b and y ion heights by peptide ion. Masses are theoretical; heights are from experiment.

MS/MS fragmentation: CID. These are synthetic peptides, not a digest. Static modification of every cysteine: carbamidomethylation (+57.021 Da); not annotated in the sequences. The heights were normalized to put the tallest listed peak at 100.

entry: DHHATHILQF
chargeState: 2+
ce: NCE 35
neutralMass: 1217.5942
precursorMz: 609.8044
mz_values: [253.093,294.145,329.190,350.152,390.152,407.229,415.232,461.189,463.236,483.761,520.313,527.265,552.291,562.237,657.372,699.296,758.420,812.380,829.457,925.464,966.516,1053.522,1103.574]
intensity_values: [12,8,1,2,4,12,1,5,13,4,3,100,22,3,4,7,5,17,7,28,16,2,1]
annotation: ["b2","y2","y5^2+","b6^2+","b3","y3","y7^2+","b4","b8^2+","y8^2+","y4","b9^2+","y9^2+","b5","y5","b6","y6","b7","y7","b8","y8","b9","y9"]

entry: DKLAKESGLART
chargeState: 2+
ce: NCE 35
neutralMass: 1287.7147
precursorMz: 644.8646
mz_values: [244.129,276.167,343.198,347.204,357.213,367.196,415.224,428.250,431.243,460.288,466.762,507.285,517.309,523.304,556.345,585.336,587.351,604.341,685.388,733.384,772.420,829.441,861.479,932.516,942.525,1013.563,1045.600,1169.664]
intensity_values: [5,2,1,4,11,1,2,18,5,2,4,1,10,22,11,24,100,35,5,55,4,3,41,54,4,4,21,1]
annotation: ["b2","y2","b6^2+","y3","b3","y7^2+","b8^2+","b4","y8^2+","y4","y9^2+","b10^2+","y5","y10^2+","b5","b11^2+","y11^2+","y6","b6","y7","b7","b8","y8","y9","b9","b10","y10","b11"]

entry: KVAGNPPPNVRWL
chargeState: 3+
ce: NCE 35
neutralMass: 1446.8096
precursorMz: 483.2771
mz_values: [228.171,237.645,284.166,287.179,299.208,332.692,344.200,356.229,381.219,392.727,438.240,441.253,470.272,474.282,489.780,546.801,565.825,567.325,573.351,575.312,610.830,658.865,660.365,664.378,687.394,761.430,784.446,875.473,881.499,974.542,978.552,1149.616]
intensity_values: [1,1,24,2,2,40,1,2,7,16,10,49,70,31,71,3,7,42,16,4,5,53,22,3,19,1,100,2,18,1,1,1]
annotation: ["b2","y3^2+","b6^2+","y4^2+","b3","b7^2+","y5^2+","b4","b8^2+","y6^2+","b9^2+","y7^2+","b5","y3","y8^2+","y9^2+","b11^2+","b6","y4","y10^2+","y11^2+","b12^2+","y12^2+","b7","y5","b8","y6","b9","y7","b10","y8","y10"]

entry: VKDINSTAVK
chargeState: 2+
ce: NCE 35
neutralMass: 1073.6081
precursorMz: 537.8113
mz_values: [228.171,246.181,253.153,310.174,317.218,329.182,343.198,418.266,424.230,456.282,464.759,488.277,505.298,570.325,619.341,657.357,732.425,758.404,829.441,847.452,928.510,975.547]
intensity_values: [9,2,1,1,2,1,7,2,1,4,2,41,17,1,13,1,15,1,4,100,14,1]
annotation: ["b2","y2","y5^2+","y6^2+","y3","b6^2+","b3","y4","y8^2+","b4","b9^2+","y9^2+","y5","b5","y6","b6","y7","b7","b8","y8","b9","y9"]

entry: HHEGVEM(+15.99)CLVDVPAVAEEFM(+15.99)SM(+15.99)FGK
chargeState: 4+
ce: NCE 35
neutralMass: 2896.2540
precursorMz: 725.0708
mz_values: [204.134,231.098,275.125,279.450,293.139,345.154,351.203,366.656,370.488,403.511,404.168,418.671,440.191,461.189,498.238,498.687,504.712,507.227,555.229,560.258,563.929,569.233,585.270,587.608,604.752,604.763,630.622,654.286,662.276,689.300,689.805,732.305,738.331,771.671,795.856,800.682,836.336,845.379,845.390,849.693,879.374,880.908,894.913,898.716,920.739,945.430,951.455,996.366,1008.417,1009.951,1031.470,1104.988,1109.450,1137.459,1157.003,1200.519,1208.496,1208.519,1219.043,1247.554,1274.037,1307.565,1323.546,1378.602,1380.605,1422.614]
intensity_values: [1,1,2,1,1,2,20,5,2,23,2,4,11,1,13,13,3,6,17,17,9,8,47,61,37,37,3,7,17,12,12,11,8,31,48,6,10,100,100,7,40,52,29,17,4,39,6,2,18,37,4,1,2,12,6,2,8,8,1,1,3,1,1,1,1,3]
annotation: ["y2","b4^2+","b2","b7^3+","y5^2+","b6^2+","y3","y6^2+","b9^3+","b10^3+","b3","b7^2+","y7^2+","b4","y4","b8^2+","y8^2+","b13^3+","b9^2+","b5","b15^3+","y9^2+","y5","b16^3+","y10^2+","b10^2+","b17^3+","y11^2+","b11^2+","b6","y12^2+","y6","y13^2+","b20^3+","b14^2+","b21^3+","b7","y15^2+","b15^2+","b22^3+","y7","b16^2+","y16^2+","b23^3+","y24^3+","b17^2+","y17^2+","b8","y8","b18^2+","y18^2+","y19^2+","b9","y9","b20^2+","b21^2+","y10","b10","y21^2+","y22^2+","b22^2+","y11","b11","y12","y24^2+","b12"]

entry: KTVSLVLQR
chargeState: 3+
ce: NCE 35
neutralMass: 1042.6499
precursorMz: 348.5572
mz_values: [152.092,165.113,175.119,208.629,208.634,230.150,258.169,265.171,303.178,314.705,314.711,329.218,358.227,371.247,407.761,416.250,416.262,435.276,458.285,515.330,529.334,628.403,628.414,741.487]
intensity_values: [1,1,7,24,24,1,17,2,21,46,46,2,1,24,1,100,100,6,2,11,57,21,21,1]
annotation: ["y2^2+","b3^2+","y1","b4^2+","y3^2+","b2","y4^2+","b5^2+","y2","b6^2+","y5^2+","b3","y6^2+","b7^2+","y7^2+","b4","y3","b8^2+","y8^2+","y4","b5","b6","y5","b7"]

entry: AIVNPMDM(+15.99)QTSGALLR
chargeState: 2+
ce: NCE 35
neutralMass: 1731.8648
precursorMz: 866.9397
mz_values: [284.197,288.203,398.240,401.287,423.246,472.324,495.293,529.346,554.277,616.378,619.797,626.333,668.323,717.425,725.345,741.360,774.879,845.484,888.395,992.519,1016.454,1107.546,1117.502,1204.534,1238.587,1261.555,1332.592,1335.640,1445.676,1449.682,1548.751,1558.760]
intensity_values: [2,5,10,14,1,5,1,16,1,19,2,4,61,19,100,8,37,14,3,16,6,19,7,5,5,3,9,61,6,13,2,7]
annotation: ["b3","y2","b4","y3","y8^2+","y4","b5","y5","y10^2+","y6","y11^2+","b6","y12^2+","y7","y13^2+","b7","y14^2+","y8","b8","y9","b9","y10","b10","b11","y11","b12","b13","y12","b14","y13","y14","b15"]

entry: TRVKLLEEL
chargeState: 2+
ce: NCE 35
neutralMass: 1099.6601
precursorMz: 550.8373
mz_values: [243.163,258.156,261.145,299.705,356.247,357.224,390.187,420.769,422.263,485.290,485.319,500.314,503.271,598.404,616.355,711.488,744.450,840.530,843.519,969.573,999.620]
intensity_values: [45,11,8,3,8,10,7,22,2,100,100,2,7,32,6,64,6,59,7,5,1]
annotation: ["b4^2+","b2","y2","b5^2+","b6^2+","b3","y3","b7^2+","y7^2+","b8^2+","b4","y8^2+","y4","b5","y5","b6","y6","b7","y7","b8","y8"]

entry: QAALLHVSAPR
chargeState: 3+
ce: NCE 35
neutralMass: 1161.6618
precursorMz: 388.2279
mz_values: [172.108,175.119,200.103,215.624,265.158,271.140,272.172,317.687,333.688,343.209,367.221,384.224,390.230,410.737,430.241,446.256,446.772,482.290,494.782,497.308,517.809,529.309,634.367,666.368,733.436,892.536]
intensity_values: [4,14,7,1,7,4,8,8,86,15,100,1,24,1,77,4,69,97,2,4,7,92,3,1,1,1]
annotation: ["y3^2+","y1","b2","y4^2+","y5^2+","b3","y2","b6^2+","y6^2+","y3","b7^2+","b4","y7^2+","b8^2+","y4","b9^2+","y8^2+","y9^2+","b10^2+","b5","y10^2+","y5","b6","y6","b7","y8"]

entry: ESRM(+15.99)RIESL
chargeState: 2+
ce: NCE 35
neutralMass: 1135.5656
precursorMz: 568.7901
mz_values: [217.082,219.134,260.613,309.184,338.663,348.177,373.183,382.702,395.205,459.727,460.753,461.261,503.243,504.269,520.218,617.362,676.320,764.397,789.404,1007.530]
intensity_values: [1,4,1,1,4,1,3,1,3,24,3,3,10,100,2,3,1,3,1,1]
annotation: ["b2","y2","b4^2+","y5^2+","b5^2+","y3","b3","y6^2+","b6^2+","b7^2+","y7^2+","y4","b8^2+","y8^2+","b4","y5","b5","y6","b6","y8"]

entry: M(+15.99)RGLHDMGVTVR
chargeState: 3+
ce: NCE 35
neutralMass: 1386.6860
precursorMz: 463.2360
mz_values: [175.119,181.086,188.121,237.628,237.655,266.166,274.187,304.144,306.158,331.686,361.165,363.671,375.235,389.200,429.191,457.702,457.729,474.249,474.303,507.236,514.271,531.325,542.782,557.760,607.294,611.308,620.833,662.365,726.335,777.392,914.397,914.451,1084.557]
intensity_values: [5,1,1,1,1,1,7,2,28,26,3,100,19,2,36,50,50,25,25,11,2,77,2,6,3,8,5,42,3,34,1,1,1]
annotation: ["y1","b3^2+","y3^2+","b4^2+","y4^2+","y5^2+","y2","b2","b5^2+","y6^2+","b3","b6^2+","y3","y7^2+","b7^2+","b8^2+","y8^2+","b4","y4","b9^2+","y9^2+","y5","y10^2+","b10^2+","b11^2+","b5","y11^2+","y6","b6","y7","b8","y8","y10"]